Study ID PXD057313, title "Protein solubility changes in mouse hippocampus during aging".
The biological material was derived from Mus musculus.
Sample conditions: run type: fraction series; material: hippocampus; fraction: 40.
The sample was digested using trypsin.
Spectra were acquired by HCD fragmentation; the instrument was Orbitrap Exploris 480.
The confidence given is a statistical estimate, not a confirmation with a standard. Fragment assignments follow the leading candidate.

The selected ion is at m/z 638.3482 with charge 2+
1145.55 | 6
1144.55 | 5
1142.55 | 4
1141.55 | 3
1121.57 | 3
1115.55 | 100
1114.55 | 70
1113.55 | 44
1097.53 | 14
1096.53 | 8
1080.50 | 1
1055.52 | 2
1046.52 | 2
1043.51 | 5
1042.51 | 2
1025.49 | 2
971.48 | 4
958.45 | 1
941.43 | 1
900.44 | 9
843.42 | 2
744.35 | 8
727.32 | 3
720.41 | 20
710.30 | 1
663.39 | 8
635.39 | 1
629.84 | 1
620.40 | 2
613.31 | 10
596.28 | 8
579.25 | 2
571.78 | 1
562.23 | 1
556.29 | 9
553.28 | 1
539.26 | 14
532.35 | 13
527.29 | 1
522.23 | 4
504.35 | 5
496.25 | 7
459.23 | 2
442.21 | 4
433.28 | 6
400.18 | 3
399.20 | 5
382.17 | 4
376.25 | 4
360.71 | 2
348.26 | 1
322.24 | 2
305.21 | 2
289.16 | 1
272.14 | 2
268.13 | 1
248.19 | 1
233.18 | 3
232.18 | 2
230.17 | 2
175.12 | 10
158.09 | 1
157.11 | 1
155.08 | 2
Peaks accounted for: y(1) +R (175.12), y(2) +N (289.16), y(4) +P[Oxidation]G (459.23), y(5) +P (556.29), y(6) +G (613.31), y(7) +M (744.35), y(8) +V (843.42), y(9) +G (900.44), b(1) +[TMTpro]-A (376.25), b(2) +G (433.28), b(3) +V (532.35), b(4) +M (663.39), b(5) +G (720.41), y(1)-18 (157.11), y(1)-17 (158.09), y(2)-17 (272.14), y(4)-17 (442.21), y(5)-17 (539.26), y(6)-17 (596.28), y(7)-17 (727.32), a(1) (348.26), a(3) (504.35), a(4) (635.39), precursor-17^2+ (629.84), internal-GPP[Oxidation] (268.13), internal-PP[Oxidation]GN (382.17), intact tag (305.21)
Putative peptide: [TMTpro]-AGVMGPP[Oxidation]GNR (prob. 99%)
Formula: C47[13C]7H91N15[15N]2O16S; Theoretical neutral mass: 1274.6726 Da; Precursor mass error: +7.2 ppm; Explained intensity: 32%; Bonds covered: 8 of 9; Taxon: Mus musculus; Precursor neutral mass: 1274.682 Da